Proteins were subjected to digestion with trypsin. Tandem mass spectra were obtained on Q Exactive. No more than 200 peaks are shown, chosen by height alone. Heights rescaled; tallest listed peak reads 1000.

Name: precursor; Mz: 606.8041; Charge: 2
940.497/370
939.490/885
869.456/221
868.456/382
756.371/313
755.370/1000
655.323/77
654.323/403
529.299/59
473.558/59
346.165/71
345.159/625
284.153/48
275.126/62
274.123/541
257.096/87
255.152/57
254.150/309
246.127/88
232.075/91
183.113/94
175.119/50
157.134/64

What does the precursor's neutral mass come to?
Computed: 1211.594 Da. Method: (m/z − 1.00728) × 2.

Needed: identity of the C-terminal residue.
Arginine, symbol R.

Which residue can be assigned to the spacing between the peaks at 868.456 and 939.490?
They sit 71.034 apart, and that matches alanine (A) (residue mass 71.037).

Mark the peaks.
175.119 -> y1; 232.075 -> int C[Carbamidomethyl]A; 246.127 -> a2; 274.123 -> b2; 275.126 -> b2+i; 345.159 -> b3; 346.165 -> b3+i; 654.323 -> y6; 655.323 -> y6+i; 755.370 -> y7; 756.371 -> y7+i; 868.456 -> y8; 869.456 -> y8+i; 939.490 -> y9; 940.497 -> y9+i

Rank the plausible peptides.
{"LC[Carbamidomethyl]AITGATSYR": "very high"}

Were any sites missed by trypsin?
Zero.

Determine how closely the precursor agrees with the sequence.
The calculated m/z is 606.8057, so the error is -2.6 ppm.

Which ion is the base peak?
The peak at m/z 755.370 is the ion y7, which here means the last 7 residues (TGATSYR), charge 1+.